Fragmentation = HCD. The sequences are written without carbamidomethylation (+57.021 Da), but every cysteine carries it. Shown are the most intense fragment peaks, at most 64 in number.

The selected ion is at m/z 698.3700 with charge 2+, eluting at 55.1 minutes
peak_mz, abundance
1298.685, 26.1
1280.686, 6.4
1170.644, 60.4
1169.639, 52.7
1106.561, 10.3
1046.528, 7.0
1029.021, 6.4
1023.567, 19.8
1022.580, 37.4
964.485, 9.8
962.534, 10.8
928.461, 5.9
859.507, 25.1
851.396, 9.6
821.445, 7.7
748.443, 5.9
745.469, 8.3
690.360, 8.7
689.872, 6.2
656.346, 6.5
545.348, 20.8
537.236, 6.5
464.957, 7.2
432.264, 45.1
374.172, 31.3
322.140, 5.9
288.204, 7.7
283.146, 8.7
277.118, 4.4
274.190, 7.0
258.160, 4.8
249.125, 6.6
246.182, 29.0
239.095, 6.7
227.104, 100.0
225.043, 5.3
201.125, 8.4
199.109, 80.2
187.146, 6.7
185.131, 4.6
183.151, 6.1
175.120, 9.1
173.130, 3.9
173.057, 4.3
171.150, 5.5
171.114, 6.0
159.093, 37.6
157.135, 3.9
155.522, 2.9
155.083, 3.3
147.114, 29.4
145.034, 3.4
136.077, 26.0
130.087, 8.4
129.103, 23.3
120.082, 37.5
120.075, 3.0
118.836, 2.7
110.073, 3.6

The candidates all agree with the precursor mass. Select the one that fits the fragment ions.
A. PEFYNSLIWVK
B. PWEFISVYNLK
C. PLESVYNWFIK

Best fit: A
Ion types: b and y; matched: 14 for A, 2 for B and 2 for C.

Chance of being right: 99%
Peaks accounted for:
* 227.104 = b2+
* 199.109 = a2+
* 1170.644 = y9+ isotope
* 1169.639 = y9+
* 432.264 = y3+
* 159.093 = W immonium
* 120.082 = F immonium
* 1022.580 = y8+
* 374.172 = b3+
* 147.114 = y1+
* 246.182 = y2+
* 1298.685 = y10+
* 136.077 = Y immonium
* 859.507 = y7+
* 129.103 = y1-H2O+
* 545.348 = y4+
* 964.485 = b8+
* 851.396 = b7+
* 130.087 = y1-NH3+
* 201.125 = int SL
* 745.469 = y6+
* 249.125 = int EF-CO
* 537.236 = b4+
* 1280.686 = y10-H2O+
* 277.118 = int EF
* 173.130 = int SL-CO